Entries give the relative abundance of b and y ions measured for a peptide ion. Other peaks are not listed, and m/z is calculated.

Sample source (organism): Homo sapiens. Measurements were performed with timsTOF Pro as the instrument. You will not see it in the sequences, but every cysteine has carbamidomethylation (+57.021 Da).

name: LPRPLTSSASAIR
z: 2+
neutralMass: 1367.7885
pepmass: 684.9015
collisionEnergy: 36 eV
MZ: [367.245,517.309,577.382,604.341,691.373,792.421,852.494,905.505,923.531,1002.558,1081.600]
y: [73.2,77.3,50.5,53.6,67.0,56.7,41.2,24.7,21.7,100.0,22.7]
ion: ["b3","y5","b5","y6","y7","y8","b8","y9","b9","y10","b11"]

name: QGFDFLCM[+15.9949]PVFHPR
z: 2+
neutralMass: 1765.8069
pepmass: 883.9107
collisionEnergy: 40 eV
MZ: [272.172,409.231,448.183,556.299,595.251,655.367,708.335,752.420,899.456,1015.401,1059.486,1172.570]
y: [56.4,100.0,46.8,85.1,69.1,71.3,10.6,70.2,27.7,52.1,51.1,63.8]
ion: ["y2","y3","b4","y4","b5","y5","b6","y6","y7","b8","y8","y9"]

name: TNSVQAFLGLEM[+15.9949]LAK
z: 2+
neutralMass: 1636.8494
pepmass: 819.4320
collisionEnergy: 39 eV
MZ: [216.098,303.130,402.198,478.269,530.257,601.294,607.312,720.396,748.362,777.417,861.446,890.502,1031.552,1037.570,1108.607,1236.666,1335.734,1422.766]
y: [100.0,70.3,63.4,35.6,52.5,33.7,40.6,28.7,28.7,88.1,39.6,66.4,23.8,72.3,49.5,11.9,44.6,36.6]
ion: ["b2","b3","b4","y4","b5","b6","y5","y6","b7","y7","b8","y8","b10","y9","y10","y11","y12","y13"]

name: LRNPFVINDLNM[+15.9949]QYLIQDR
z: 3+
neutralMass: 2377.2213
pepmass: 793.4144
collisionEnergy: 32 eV
MZ: [270.192,290.146,322.690,364.216,384.235,418.204,420.758,468.251,477.780,481.288,531.289,535.293,541.769,591.835,598.790,628.357,644.373,648.857,655.332,712.846,722.374,727.425,769.867,786.404,807.436,826.409,840.509,867.935,924.477,935.495,954.552,981.019,1055.025,1069.579,1082.530,1102.562,1182.663,1196.573,1296.706]
y: [27.2,36.4,32.8,49.7,21.0,65.1,76.9,30.8,40.5,28.2,86.1,90.2,35.9,47.7,32.8,34.9,100.0,30.2,33.3,30.8,48.2,55.4,41.0,44.6,44.1,11.8,25.1,18.5,41.5,27.2,13.3,27.7,20.5,27.7,7.2,29.7,11.3,29.2,6.2]
ion: ["b2","y2","y5^2","b6^2","b3","y3","b7^2","y7^2","b8^2","b4","y4","b9^2","y8^2","b10^2","y9^2","b5","y5","b11^2","y10^2","y11^2","b12^2","b6","y12^2","b13^2","y6","y13^2","b7","b14^2","b15^2","y7","b8","b16^2","y17^2","b9","y8","b18^2","b10","y9","b11"]

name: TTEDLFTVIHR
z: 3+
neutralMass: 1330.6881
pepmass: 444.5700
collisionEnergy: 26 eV
MZ: [312.178,313.193,386.727,425.262,447.172,500.782,524.330,560.256,565.304,625.378,707.325,772.446,808.372,885.531,1000.557]
y: [42.8,68.3,79.3,100.0,50.8,70.7,87.3,45.2,52.4,76.2,45.2,61.9,18.2,22.2,51.6]
ion: ["y2","y5^2","y6^2","y3","b4","y8^2","y4","b5","y9^2","y5","b6","y6","b7","y7","y8"]

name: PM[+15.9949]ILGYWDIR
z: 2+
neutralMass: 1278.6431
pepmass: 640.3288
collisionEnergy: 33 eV
MZ: [245.095,288.203,358.180,403.230,471.264,528.285,589.309,691.348,752.373,809.394,922.478,992.455,1035.562,1182.598]
y: [25.9,100.0,57.2,34.2,12.8,21.0,21.8,23.5,9.1,60.5,35.8,9.1,41.2,9.9]
ion: ["b2","y2","b3","y3","b4","b5","y4","b6","y5","y6","y7","b8","y8","y9"]